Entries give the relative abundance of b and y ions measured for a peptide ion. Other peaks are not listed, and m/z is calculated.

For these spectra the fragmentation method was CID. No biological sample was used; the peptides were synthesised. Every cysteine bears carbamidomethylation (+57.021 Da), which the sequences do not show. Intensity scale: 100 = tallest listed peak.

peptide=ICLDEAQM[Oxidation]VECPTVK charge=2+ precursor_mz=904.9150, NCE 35
274.122 8 b2
347.229 5 y3
387.206 11 b3
416.715 5 y7^2
444.282 100 y4
502.233 18 b4
554.262 5 y9^2
589.781 15 y10^2
604.312 92 y5
631.276 25 b5
702.313 25 b6
711.816 2 y12^2
733.355 95 y6
768.358 21 y13^2
830.371 31 b7
832.423 48 y7
848.373 34 y14^2
977.407 16 b8
979.459 61 y8
1076.475 43 b9
1107.517 48 y9
1178.554 46 y10
1205.518 69 b10
1307.597 23 y11
1365.548 69 b11
1422.624 26 y12
1535.708 16 y13
1563.649 7 b13
1662.717 23 b14

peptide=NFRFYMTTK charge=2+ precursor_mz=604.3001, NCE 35
248.160 33 y2
262.119 4 b2
349.208 36 y3
418.220 18 b3
430.200 4 b6^2
473.744 27 y7^2
480.249 31 y4
531.247 7 b8^2
547.279 22 y8^2
565.288 18 b4
643.312 13 y5
728.352 47 b5
790.380 27 y6
859.392 93 b6
946.482 29 y7
960.440 100 b7
1061.487 96 b8

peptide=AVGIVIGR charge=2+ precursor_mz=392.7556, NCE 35
171.113 28 b2
175.119 7 y1
222.650 2 y4^2
228.134 6 b3
232.140 11 y2
279.192 1 y5^2
307.703 4 y6^2
341.218 49 b4
345.224 23 y3
357.237 5 y7^2
440.287 18 b5
444.293 84 y4
553.371 8 b6
557.377 9 y5
610.392 3 b7
614.398 100 y6

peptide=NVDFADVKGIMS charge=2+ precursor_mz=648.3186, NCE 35
214.119 13 b2
237.090 21 y2
329.146 13 b3
407.196 3 y4
476.214 13 b4
530.277 15 b10^2
535.291 26 y5
541.763 3 y10^2
547.251 23 b5
591.297 10 y11^2
595.797 54 b11^2
634.359 15 y6
662.278 8 b6
749.386 26 y7
761.346 28 b7
820.423 38 y8
889.441 8 b8
946.463 5 b9
967.492 23 y9
1059.547 100 b10
1082.519 85 y10
1190.587 5 b11

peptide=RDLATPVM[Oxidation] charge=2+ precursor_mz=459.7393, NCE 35
166.053 18 y1
265.122 2 y2
362.174 100 y3
377.216 2 b7^2
385.219 3 b3
557.304 94 b5
753.425 43 b7